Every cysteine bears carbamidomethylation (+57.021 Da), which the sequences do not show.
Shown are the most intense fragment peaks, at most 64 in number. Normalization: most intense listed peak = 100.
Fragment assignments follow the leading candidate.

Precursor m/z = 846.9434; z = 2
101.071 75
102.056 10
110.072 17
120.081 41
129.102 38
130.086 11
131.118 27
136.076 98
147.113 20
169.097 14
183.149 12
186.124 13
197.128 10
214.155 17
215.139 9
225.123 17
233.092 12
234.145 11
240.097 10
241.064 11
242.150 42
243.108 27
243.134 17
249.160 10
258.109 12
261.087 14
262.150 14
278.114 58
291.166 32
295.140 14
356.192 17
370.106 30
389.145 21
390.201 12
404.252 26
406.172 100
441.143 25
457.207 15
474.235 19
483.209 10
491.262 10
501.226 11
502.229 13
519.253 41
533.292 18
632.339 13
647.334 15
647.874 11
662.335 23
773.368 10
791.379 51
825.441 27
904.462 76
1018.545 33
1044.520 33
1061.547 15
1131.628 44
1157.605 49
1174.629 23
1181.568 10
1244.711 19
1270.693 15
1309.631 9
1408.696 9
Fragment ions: y1 = 147.113, y2 = 234.145, y3 = 291.166, y4 = 404.252, y5 = 533.292, y6 = 662.335, y7 = 791.379, y8 = 904.462, y9 = 1061.547, y10 = 1174.629, b2 = 278.114, b3 = 406.172, b4 = 519.253, b5 = 632.339, y1-18 = 129.102, y1-17 = 130.086, y7-18 = 773.368, y9-17 = 1044.520, y10-17 = 1157.605, y11-17 = 1270.693, b2-17 = 261.087, b3-17 = 389.145, b4-17 = 502.229, a4 = 491.262, int QL-28 = 214.155, int IE-28 = 215.139, int IE-18 = 225.123, int QL = 242.150, int NQ = 243.108, int IE = 243.134, int NQL = 356.192, Q immonium = 101.071, E immonium = 102.056, Y immonium = 136.076
Interpretation: YNQLLR(+0.98)IEEELGSK - 0.45; alternatively YNQILR(+0.98)IEEELGSK - 0.45
Mass alone cannot separate the I and L versions.
Precursor neutral mass: 1691.872 Da

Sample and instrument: The study's record names Homo sapiens and Mus musculus. Sample details: strain: 4T1 (breast cancer cell line); material: exosomes from cell culture supernatant; extract: sequential ultracentrifugation, tryptic digest. The proteins were cleaved with trypsin. MS/MS fragmentation: HCD.